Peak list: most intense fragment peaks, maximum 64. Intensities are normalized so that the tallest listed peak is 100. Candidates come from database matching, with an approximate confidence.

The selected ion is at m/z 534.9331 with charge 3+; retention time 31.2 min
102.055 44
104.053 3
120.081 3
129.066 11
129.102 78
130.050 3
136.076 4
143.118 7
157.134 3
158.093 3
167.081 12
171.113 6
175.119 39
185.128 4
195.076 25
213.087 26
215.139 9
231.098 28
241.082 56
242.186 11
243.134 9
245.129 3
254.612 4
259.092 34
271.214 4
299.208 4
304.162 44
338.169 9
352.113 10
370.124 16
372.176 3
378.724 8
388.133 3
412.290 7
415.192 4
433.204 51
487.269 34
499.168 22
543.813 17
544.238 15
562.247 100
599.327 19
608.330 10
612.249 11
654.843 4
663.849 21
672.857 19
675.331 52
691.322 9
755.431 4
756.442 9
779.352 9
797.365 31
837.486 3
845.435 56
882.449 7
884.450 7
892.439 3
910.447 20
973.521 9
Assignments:
562.247: y4+
241.082: b2-H2O+
845.435: y7+
675.331: y5+
433.204: y3+
304.162: y2+
102.055: a1+
175.119: y1+
487.269: y8++
259.092: b2+
797.365: b7-H2O+
231.098: a2+
499.168: b4-H2O+
663.849: y11-H2O++
910.447: b8-H2O+
672.857: y11++
599.327: y10-H2O++
543.813: y9++
370.124: b3-H2O+
544.238: y4-H2O+
242.186: int(LK)
612.249: b5-H2O+
608.330: y10++
215.139: int(EL-CO)
338.169: y5++
243.134: int(EL)
412.290: int(LKGL)
143.118: int(GL-CO)
171.113: int(GL)
415.192: y3-H2O+
299.208: int(LKG)
372.176: int(EEL)
158.093: y1-NH3+
388.133: b3+
Proposed peptide: EEEELKGLLEEER
Match confidence: 99%
Close rivals: none
Mods: none
Formula: C67H111N17O28
Calculated mass: 1601.7784 Da
Precursor error: -0.6 ppm
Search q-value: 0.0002
From protein: Alveolin domain containing intermediate filament IMC1 (BN1205_024030, A0A0F7V263)
Location: 246-258
Protein's organism: Toxoplasma gondii
Neutral mass: 1601.777 Da
Order not shown by the fragments: G7-L8

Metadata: Organism of origin: Toxoplasma gondii RH. Conditions of this sample: strain: RH Δku80 TATi; material: tachyzoites; treatment: biotin; dose: 150 µM; time: 24 h; medium: ED1 medium in human foreskin fibroblasts; extract: streptavidin pulldown. Cleaved with trypsin. The peptides were measured on Q Exactive.